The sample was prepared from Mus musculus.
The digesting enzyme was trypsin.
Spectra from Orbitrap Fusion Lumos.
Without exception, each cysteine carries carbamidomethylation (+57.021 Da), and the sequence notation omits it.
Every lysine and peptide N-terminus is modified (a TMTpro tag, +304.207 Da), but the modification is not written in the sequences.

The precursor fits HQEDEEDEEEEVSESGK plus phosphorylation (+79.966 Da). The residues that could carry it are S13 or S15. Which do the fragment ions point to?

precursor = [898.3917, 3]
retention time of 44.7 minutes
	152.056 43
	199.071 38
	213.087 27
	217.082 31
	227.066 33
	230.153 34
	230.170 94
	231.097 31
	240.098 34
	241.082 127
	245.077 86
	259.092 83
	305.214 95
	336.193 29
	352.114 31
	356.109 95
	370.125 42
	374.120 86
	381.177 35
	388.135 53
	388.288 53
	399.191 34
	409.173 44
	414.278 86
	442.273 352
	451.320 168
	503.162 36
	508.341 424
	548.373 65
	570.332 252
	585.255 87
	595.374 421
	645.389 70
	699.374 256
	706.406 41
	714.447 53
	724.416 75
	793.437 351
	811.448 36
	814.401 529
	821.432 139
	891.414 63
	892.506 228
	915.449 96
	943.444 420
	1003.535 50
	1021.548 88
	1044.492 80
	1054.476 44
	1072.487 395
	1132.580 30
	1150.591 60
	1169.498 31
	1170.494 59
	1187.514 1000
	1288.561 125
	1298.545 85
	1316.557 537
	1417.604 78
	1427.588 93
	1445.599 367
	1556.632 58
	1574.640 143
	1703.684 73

The modification is located at S13, i.e. HQEDEEDEEEEVS[Phospho]ESGK. y_3 at 595.374 and y_4 at 724.416: consistent with S13, not with S15.

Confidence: secure
Peak identities: 199.071 internal-ES-H2O | 217.082 internal-ES | 227.066 internal-ED-H2O | 231.097 internal-EE-CO | 241.082 internal-EE-H2O | 245.077 internal-ED | 259.092 internal-EE | 305.214 whole tag | 356.109 internal-EDE-H2O | 370.125 internal-EEE-H2O | 374.120 internal-EDE | 388.135 internal-EEE | 399.191 b_4-NH3^2 | 414.278 a_1 | 442.273 b_1 | 451.320 y_1 | 503.162 internal-EDEE | 508.341 y_2 | 570.332 b_2 | 585.255 b_7-H2O^2 | 595.374 y_3 | 699.374 b_3 | 706.406 y_4-H2O | 724.416 y_4 | 793.437 y_5-H3PO4 | 814.401 b_4 | 891.414 y_5 | 892.506 y_6-H3PO4 | 915.449 a_5 | 943.444 b_5 | 1021.548 y_7-H3PO4 | 1044.492 a_6 | 1054.476 b_6-H2O | 1072.487 b_6 | 1150.591 y_8-H3PO4 | 1169.498 b_7-H2O | 1170.494 b_7-NH3 | 1187.514 b_7 | 1288.561 a_8 | 1298.545 b_8-H2O | 1316.557 b_8 | 1417.604 a_9 | 1427.588 b_9-H2O | 1445.599 b_9 | 1556.632 b_10-H2O | 1574.640 b_10 | 1703.684 b_11